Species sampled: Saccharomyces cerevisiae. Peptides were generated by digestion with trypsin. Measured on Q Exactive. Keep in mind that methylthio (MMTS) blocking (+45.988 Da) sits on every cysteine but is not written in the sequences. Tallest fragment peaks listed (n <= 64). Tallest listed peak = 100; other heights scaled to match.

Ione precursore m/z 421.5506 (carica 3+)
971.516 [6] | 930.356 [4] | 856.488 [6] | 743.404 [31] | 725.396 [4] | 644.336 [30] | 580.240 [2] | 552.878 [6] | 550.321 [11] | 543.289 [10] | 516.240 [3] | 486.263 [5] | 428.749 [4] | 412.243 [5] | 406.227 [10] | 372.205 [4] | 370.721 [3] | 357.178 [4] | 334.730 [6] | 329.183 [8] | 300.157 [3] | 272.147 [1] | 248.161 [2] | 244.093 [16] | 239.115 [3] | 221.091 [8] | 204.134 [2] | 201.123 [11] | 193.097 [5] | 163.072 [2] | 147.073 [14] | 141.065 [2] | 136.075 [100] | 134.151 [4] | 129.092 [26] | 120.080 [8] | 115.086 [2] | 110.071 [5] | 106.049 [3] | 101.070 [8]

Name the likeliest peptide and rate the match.
YGADIVTHSATK
P(correct): 99%

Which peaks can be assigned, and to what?
110.071  H immonium
136.075  Y immonium
193.097  a2
201.123  int VT
221.091  b2
239.115  int TH
244.093  int GAD
248.161  y2
272.147  y5²⁺
300.157  int ADI
357.178  int GADI
372.205  y7²⁺
406.227  y4
428.749  y8²⁺
486.263  y9²⁺
543.289  y5
644.336  y6
725.396  y7-H2O
743.404  y7
856.488  y8
971.516  y9

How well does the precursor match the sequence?
Computed m/z 421.5507, giving -0.2 ppm error.

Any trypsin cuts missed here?
No missed cleavages.

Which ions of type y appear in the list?
y2, y4, y5, y6, y7, y8 and y9.